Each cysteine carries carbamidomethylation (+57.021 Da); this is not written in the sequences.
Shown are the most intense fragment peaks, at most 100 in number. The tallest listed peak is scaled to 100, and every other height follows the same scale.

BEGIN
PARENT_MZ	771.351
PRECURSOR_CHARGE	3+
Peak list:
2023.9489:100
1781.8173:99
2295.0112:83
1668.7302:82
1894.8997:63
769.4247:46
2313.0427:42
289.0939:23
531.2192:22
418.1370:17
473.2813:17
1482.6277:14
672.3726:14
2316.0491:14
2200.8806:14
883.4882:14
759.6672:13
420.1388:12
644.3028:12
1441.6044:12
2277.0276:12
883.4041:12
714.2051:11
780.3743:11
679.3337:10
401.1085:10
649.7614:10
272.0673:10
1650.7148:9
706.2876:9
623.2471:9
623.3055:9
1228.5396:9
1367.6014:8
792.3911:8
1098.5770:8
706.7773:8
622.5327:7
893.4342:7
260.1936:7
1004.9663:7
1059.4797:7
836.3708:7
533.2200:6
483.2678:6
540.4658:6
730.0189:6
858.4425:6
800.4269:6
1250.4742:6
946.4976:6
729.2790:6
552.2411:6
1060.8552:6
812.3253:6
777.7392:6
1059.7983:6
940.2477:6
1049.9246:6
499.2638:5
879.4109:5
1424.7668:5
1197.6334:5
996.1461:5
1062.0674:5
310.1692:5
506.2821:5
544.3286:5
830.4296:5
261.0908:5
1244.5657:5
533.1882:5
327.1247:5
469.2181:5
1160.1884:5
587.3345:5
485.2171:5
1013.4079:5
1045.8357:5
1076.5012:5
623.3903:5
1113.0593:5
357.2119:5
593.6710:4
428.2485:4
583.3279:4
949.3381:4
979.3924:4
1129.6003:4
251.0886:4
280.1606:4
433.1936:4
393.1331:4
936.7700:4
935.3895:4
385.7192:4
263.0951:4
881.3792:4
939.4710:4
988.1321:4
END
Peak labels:
b2-NH3 272.07
b2 289.09
b3-NH3 401.11
b3 418.14
y4 473.28
y9²⁺ 499.26
b4 531.22
b5 644.30
y6 672.37
y7 769.42
y19²⁺ 1076.50
y10 1098.58
y13 1482.63
y15-H2O 1650.71
y15 1668.73
y16 1781.82
y17 1894.90
y18 2023.95
What it could be: {"CQEILSVDCSTNNPAQANLR with a sodium ion in place of a proton (+21.982 Da) (unlocalised)": "90%"}
Precursor neutral mass: 2311.031 Da

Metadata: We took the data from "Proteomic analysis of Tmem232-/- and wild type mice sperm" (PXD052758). The analysed material came from Mus musculus. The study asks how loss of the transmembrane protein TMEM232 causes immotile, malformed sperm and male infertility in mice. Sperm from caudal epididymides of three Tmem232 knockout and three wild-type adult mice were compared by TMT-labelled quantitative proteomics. Conditions of this sample: material: sperm from caudal epididymis; time: 8 weeks old; multiplexed genotypes: Tmem232 knockout and wild type. Proteins were cut into peptides with trypsin. Instrument for these spectra: timsTOF Pro. Charge deconvolution was applied to those fragments whose charge was readable.